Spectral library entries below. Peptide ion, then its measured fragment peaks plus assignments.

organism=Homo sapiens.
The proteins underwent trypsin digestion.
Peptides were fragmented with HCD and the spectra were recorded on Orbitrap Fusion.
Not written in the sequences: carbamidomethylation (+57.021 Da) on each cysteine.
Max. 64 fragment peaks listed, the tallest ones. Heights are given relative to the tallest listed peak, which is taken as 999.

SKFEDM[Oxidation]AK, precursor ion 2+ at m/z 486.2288
126.055,"108"
129.102,"713" (y1-H2O)
130.086,"32" (y1-NH3)
138.055,"51"
141.102,"17"
144.065,"52"
147.113,"38" (y1)
147.762,"111"
168.065,"42"
169.097,"17"
170.154,"34"
171.113,"41"
173.413,"124"
175.119,"20"
184.170,"999"
186.076,"65"
198.124,"81" (b2-H2O)
199.108,"38" (b2-NH3)
204.087,"103"
216.134,"327" (b2)
218.150,"28" (y2)
237.123,"65"
238.126,"68"
244.079,"33"
265.070,"16"
265.116,"17"
277.118,"21"
283.081,"21"
301.141,"42"
301.187,"47" (y3-CH4SO)
304.165,"17"
328.165,"16"
345.192,"38" (b3-H2O)
363.202,"57" (b3)
365.185,"79" (y3)
392.145,"19" (int(FED))
410.713,"20" (y7-CH4SO++)
416.215,"31" (y4-CH4SO)
434.199,"16" (y7-NH3++)
442.277,"29"
442.713,"84" (y7++)
445.225,"22"
446.163,"15"
454.229,"179" (precursor-CH4SO++)
454.769,"50"
467.164,"15"
471.250,"19"
471.584,"23"
477.223,"41" (precursor-H2O++)
477.716,"17" (precursor-NH3++)
478.217,"22"
480.212,"61" (y4)
480.230,"16"
492.245,"18" (b4)
539.181,"16" (int(FEDM[Oxidation]))
545.255,"45" (y5-CH4SO)
591.244,"15" (y5-H2O)
607.271,"40" (b5)
609.255,"138" (y5)
674.316,"17"
692.326,"300" (y6-CH4SO)
738.315,"16" (y6-H2O)
756.323,"530" (y6)
913.859,"17"
Reliability: secure

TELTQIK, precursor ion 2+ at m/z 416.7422
120.081,"25"
126.055,"53"
129.102,"53" (y1-H2O)
130.086,"39" (y1-NH3)
138.055,"27"
140.071,"98"
143.082,"24"
143.118,"111"
144.066,"24"
147.113,"96" (y1)
158.081,"15"
159.077,"36"
167.082,"15"
168.066,"198"
170.045,"46"
171.113,"36"
173.129,"25"
175.119,"18"
185.092,"141"
186.076,"73"
187.071,"24"
195.065,"17"
197.129,"67" (int(LT-H2O))
200.103,"15"
201.123,"16"
203.103,"926" (a2)
204.087,"48"
213.087,"64" (b2-H2O)
214.155,"22" (int(QI-CO))
215.139,"35" (int(LT))
216.123,"15"
225.123,"16"
230.114,"105" (int(TQ))
231.098,"693" (b2)
242.150,"18" (int(QI))
242.186,"20" (y2-H2O)
260.197,"170" (y2)
325.187,"146" (int(LTQ-H2O))
326.171,"45" (b3-H2O)
342.669,"76"
343.198,"158" (int(LTQ))
344.182,"33" (b3)
370.245,"56" (y3-H2O)
371.229,"80" (y3-NH3)
377.211,"63"
388.255,"70" (y3)
398.732,"21"
407.737,"64" (precursor-H2O++)
428.286,"25"
454.230,"19"
456.282,"47" (int(LTQI))
458.236,"42"
459.293,"15"
489.303,"353" (y4)
522.234,"15"
530.330,"29"
584.377,"99" (y5-H2O)
587.279,"26"
602.388,"999" (y5)
659.372,"47"
688.389,"28"
713.420,"32" (y6-H2O)
722.351,"16"
731.430,"127" (y6)
Reliability: secure

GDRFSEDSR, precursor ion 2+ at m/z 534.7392
126.055,"23"
129.102,"22"
144.066,"23"
147.113,"15"
147.762,"12"
149.045,"39"
157.134,"100"
158.092,"28" (y1-NH3)
167.055,"53"
168.066,"14"
173.056,"17" (b2)
173.415,"17"
175.119,"45" (y1)
185.128,"62"
186.076,"38"
204.087,"58"
221.084,"13"
223.064,"24"
225.043,"15"
239.095,"81"
244.141,"12" (y2-H2O)
245.124,"35" (y2-NH3)
255.059,"18"
258.145,"12"
262.151,"999" (y2)
263.148,"12"
272.172,"34"
281.051,"22"
297.082,"18"
299.062,"777"
312.130,"28" (b3-NH3)
329.157,"30" (b3)
344.976,"27"
359.028,"83"
377.178,"27" (y3)
415.037,"182"
432.186,"12"
440.201,"14" (y7-NH3++)
448.715,"109" (y7++)
492.750,"12"
495.226,"40"
503.108,"192"
506.221,"11" (y4)
515.245,"21"
519.139,"63"
524.750,"25"
525.733,"36" (precursor-H2O++)
593.253,"49" (y5)
623.290,"16"
635.279,"59"
692.301,"38" (b6)
728.300,"21"
735.344,"31"
740.321,"55" (y6)
751.330,"12"
752.333,"23"
789.315,"12" (b7-H2O)
796.396,"18"
807.327,"675" (b7)
826.443,"12"
880.370,"15"
881.375,"58"
894.360,"17" (b8)
912.369,"13"
Reliability: secure